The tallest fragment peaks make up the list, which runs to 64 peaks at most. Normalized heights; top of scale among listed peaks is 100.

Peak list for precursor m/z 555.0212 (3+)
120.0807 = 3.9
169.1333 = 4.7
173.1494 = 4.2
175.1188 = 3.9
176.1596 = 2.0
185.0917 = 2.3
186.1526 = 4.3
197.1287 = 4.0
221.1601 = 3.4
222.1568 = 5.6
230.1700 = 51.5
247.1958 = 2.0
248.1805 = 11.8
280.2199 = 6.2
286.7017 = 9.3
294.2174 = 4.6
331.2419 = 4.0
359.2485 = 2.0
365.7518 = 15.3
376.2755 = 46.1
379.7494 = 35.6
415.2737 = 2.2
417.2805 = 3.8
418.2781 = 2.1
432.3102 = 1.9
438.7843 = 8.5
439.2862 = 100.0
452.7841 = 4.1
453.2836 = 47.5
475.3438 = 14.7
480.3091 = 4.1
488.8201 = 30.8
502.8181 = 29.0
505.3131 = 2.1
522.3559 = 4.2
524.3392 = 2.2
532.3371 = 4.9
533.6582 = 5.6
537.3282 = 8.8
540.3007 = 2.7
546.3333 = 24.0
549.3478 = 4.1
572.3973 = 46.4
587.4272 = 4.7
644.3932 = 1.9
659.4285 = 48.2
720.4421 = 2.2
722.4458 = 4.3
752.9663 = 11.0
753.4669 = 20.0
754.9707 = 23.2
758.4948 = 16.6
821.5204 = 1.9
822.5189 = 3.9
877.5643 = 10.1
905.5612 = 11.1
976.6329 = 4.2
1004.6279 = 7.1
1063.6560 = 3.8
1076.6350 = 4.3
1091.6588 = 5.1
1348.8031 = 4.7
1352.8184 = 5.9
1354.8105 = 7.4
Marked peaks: 376.2755 y1, 475.3438 y2, 572.3973 y3, 286.7017 y3 2+, 659.4285 y4, 1076.6350 y8, 587.4272 b1, 294.2174 b1 2+, 758.4948 b3, 379.7494 b3 2+, 905.5612 b4, 453.2836 b4 2+, 1004.6279 b5, 502.8181 b5 2+, 1091.6588 b6, 546.3333 b6 2+, 644.3932 b8 2+, 359.2485 y1-NH3, 537.3282 b6-H2O 2+, 877.5643 a4, 976.6329 a5, 549.3478 precursor-NH3 3+, 169.1333 internal PV-CO, 185.0917 internal SP, 197.1287 internal PV, 120.0807 imm(F), 230.1700 cleaved tag
Best match: [TMT6plex]-K[TMT6plex]GNFVSPVK[TMT6plex]
Conf.: firm, 99%
PTMs: a TMT 6/10/11-plex tag on the N-terminus, a TMT 6/10/11-plex tag on K1 and a TMT 6/10/11-plex tag on K9
Precursor error: -1.2 ppm
Explained intensity: 58%
Bond coverage: 7 of 8
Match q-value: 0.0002
Taxon: Homo sapiens
Precursor neutral mass: 1662.042 Da
Residues whose order the peaks leave open: G2-N3

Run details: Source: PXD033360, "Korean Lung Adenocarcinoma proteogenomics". The sample was taken from Homo sapiens. Conditions of this sample: material: lung tissue; clinical group: never-smoker lung adenocarcinoma without EGFR or ALK alteration; extract: tryptic peptides, high-pH reversed-phase fraction, global proteome; fraction: 3. Proteolysis was carried out with trypsin. For these measurements the instrument was Q Exactive and fragmentation was done by HCD.